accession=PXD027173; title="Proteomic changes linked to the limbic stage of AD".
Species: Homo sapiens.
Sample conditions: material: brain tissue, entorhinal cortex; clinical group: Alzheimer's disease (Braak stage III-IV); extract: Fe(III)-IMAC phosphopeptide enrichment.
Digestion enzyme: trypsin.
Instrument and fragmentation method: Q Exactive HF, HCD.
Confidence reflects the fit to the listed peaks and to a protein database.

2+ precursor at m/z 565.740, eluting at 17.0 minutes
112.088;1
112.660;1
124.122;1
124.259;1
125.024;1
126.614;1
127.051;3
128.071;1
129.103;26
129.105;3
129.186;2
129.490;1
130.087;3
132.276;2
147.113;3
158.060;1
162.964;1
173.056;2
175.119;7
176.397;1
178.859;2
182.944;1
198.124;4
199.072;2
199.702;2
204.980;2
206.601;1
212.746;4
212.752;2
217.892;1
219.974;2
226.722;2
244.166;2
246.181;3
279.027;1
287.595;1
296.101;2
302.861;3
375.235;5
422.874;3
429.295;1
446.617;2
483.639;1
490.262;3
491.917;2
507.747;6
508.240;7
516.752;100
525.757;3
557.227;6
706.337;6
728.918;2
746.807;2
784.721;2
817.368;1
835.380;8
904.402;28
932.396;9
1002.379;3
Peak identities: {"y1 +R": 175.12, "y3 +SI": 375.24, "y4 +D": 490.26, "y6 +SE": 706.34, "y7 +E": 835.38, "y8 +S(+79.97)": 1002.38, "b2 +KS(+79.97)": 296.10, "y7-H2O": 817.37, "y8-H3PO4": 904.40, "b2-H3PO4": 198.12, "p-H3PO4++": 516.75, "p-NH3++": 557.23, "immonium R-NH3": 112.09}
Best match: KS(+79.97)ESEDSIR
ID confidence: high
Modifications: phosphorylation on S2 | Molecular formula: C41H72N13O22P | Calculated mass: 1129.4652 Da | Cleavages seen: 6 of 8 | Precursor neutral mass: 1129.465 Da | Stretches of unproven order: S4-E5, S7-I8